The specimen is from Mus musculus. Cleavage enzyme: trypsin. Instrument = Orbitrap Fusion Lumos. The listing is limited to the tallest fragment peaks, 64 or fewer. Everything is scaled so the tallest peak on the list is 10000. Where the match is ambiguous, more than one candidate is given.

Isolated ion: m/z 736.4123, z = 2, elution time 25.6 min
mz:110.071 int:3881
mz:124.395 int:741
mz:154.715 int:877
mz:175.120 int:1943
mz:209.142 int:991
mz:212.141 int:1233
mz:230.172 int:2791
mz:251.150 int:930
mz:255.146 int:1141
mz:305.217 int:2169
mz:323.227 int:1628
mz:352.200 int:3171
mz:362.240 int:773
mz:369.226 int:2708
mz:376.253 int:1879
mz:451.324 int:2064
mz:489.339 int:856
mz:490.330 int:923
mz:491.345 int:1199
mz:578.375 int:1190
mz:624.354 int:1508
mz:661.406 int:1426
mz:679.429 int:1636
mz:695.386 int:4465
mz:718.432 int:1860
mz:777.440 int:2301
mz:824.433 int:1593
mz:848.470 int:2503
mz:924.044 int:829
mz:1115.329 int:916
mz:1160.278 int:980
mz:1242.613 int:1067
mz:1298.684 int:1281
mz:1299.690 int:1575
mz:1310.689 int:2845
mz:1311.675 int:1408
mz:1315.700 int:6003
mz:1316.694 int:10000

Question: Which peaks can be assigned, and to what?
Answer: y1 +R at 175.12, y3 +PP at 369.23, y6 +PSA at 624.35, y7 +A at 695.39, y8 +E at 824.43, b4 at 777.44, b5 +A at 848.47, y2-NH3 at 255.15, y3-NH3 at 352.20, a2 at 491.35, tag ion at 305.22

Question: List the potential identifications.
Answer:
1. (tmtpro)-TLEEAPSAPPR	confident, 99%